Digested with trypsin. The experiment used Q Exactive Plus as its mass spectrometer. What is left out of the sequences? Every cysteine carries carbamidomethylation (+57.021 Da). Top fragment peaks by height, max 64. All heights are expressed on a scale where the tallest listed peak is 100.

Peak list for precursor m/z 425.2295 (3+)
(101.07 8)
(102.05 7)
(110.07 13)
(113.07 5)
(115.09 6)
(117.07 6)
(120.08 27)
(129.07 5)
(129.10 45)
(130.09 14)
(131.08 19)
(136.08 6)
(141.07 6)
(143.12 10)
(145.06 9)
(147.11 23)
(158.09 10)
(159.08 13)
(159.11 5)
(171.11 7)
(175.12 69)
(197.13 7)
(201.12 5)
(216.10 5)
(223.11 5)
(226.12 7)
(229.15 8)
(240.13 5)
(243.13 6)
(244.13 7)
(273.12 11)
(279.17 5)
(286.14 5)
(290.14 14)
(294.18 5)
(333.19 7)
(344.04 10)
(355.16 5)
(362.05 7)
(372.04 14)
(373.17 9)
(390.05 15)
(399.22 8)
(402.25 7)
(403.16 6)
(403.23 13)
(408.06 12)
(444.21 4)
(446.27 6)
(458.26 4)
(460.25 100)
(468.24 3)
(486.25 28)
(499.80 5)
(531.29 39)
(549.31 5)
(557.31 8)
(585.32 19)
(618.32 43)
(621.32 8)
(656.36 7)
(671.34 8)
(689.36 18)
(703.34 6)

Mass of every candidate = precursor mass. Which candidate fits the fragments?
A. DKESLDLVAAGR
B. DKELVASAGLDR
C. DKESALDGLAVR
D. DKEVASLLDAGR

Answer B: DKELVASAGLDR. A count of matched b and y ions gives 4 for A, 12 for B, 3 for C and 5 for D.

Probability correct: 99%
Fragment matches: 101.07 is int AG-CO; 102.05 is E immonium; 129.07 is int AG; 131.08 is int AS-CO; 141.07 is int AS-H2O; 143.12 is int VA-CO; 158.09 is y1-NH3; 159.08 is int AS; 171.11 is int VA; 175.12 is y1; 216.10 is int SAG; 226.12 is b2-H2O; 243.13 is int EL; 244.13 is b2; 273.12 is y2-NH3; 286.14 is int GLD; 290.14 is y2; 355.16 is b3-H2O; 373.17 is b3; 403.23 is y3; 458.26 is a4; 460.25 is y4; 468.24 is b4-H2O; 486.25 is b4; 531.29 is y5; 585.32 is b5; 618.32 is y6; 656.36 is b6; 671.34 is y7-H2O; 689.36 is y7